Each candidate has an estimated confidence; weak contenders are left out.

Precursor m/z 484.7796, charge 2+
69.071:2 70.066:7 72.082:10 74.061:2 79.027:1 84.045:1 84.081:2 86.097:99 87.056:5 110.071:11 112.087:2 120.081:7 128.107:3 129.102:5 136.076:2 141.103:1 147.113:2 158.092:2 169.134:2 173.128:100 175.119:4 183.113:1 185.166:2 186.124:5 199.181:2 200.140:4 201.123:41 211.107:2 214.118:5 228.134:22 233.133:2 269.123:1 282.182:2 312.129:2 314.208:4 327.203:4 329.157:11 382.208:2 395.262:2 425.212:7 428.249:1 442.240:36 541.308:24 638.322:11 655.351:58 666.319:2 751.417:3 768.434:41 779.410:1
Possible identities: {"SIINVLN[Ammonia-loss]GR": 0.75}
Marked peaks:
Imm-V	72.082
Imm-L/I	86.097
Imm-N	87.056
Imm-R-NH3	112.087
y1-NH3+	158.092
a2+	173.128
y1+	175.119
b2-H2O+	183.113
int NV-CO	186.124
int IN-CO	200.140
b2+	201.123
int LN[Ammonia-loss]	211.107
int NV	214.118
int IN	228.134
y3-NH3+	312.129
b3+	314.208
int INV	327.203
y3+	329.157
y4-NH3+	425.212
b4+	428.249
y4+	442.240
y5+	541.308
y6-NH3+	638.322
y6+	655.351
y7+	768.434

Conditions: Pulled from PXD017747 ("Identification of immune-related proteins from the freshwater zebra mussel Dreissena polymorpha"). The sample was sourced from Dreissena polymorpha. Hemolymph centrifuged into hemocytes (Tri-reagent extraction) and plasma (acetone precipitation); short SDS-PAGE migration, single band, trypsin digestion; nanoLC C18 90 min gradient, Q Exactive HF data-dependent Top20, spectral counting. Protease for the digest: trypsin. Analysis was carried out on Q Exactive HF.